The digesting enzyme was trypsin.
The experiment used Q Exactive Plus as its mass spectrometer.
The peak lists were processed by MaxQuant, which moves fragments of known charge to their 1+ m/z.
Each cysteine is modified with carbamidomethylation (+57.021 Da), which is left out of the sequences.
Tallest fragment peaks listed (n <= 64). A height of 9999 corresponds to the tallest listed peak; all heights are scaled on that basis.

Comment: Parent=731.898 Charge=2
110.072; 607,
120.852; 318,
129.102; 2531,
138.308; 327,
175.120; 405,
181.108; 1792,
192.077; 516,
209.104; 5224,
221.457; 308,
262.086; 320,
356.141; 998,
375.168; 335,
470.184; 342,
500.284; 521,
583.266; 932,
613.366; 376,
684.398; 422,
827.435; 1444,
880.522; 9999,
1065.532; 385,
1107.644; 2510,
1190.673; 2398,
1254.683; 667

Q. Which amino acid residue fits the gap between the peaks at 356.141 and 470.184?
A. The observed gap, 114.043, agrees with the residue mass of asparagine (N), 114.043.

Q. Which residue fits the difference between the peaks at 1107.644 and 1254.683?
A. With a residue mass of 147.035, methionine (M) with oxidation matches the gap of 147.039.

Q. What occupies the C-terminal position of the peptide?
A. Arginine, written R.

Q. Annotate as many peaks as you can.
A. {"110.072": "imm H", "175.120": "y(1)", "181.108": "a(2)", "209.104": "b(2)", "262.086": "internal M[+15.9949]N", "356.141": "b(3)", "375.168": "internal M[+15.9949]NL", "470.184": "b(4)", "583.266": "b(5)", "684.398": "y(6)", "880.522": "y(8)", "1107.644": "y(10)", "1254.683": "y(11)"}

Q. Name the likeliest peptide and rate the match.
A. AHM[+15.9949]NLPVPALVER
Estimated confidence: 0.98

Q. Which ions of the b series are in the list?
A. b2, b3, b4 and b5.

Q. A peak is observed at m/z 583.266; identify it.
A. It is b(5) at m/z 583.266: the first 5 residues (AHMNL), charge 1+.

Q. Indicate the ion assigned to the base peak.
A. The ion y(8) accounts for m/z 880.522: the last 8 residues (PVPALVER), charge 1+.

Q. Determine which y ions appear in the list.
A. y1, y6, y8, y10 and y11.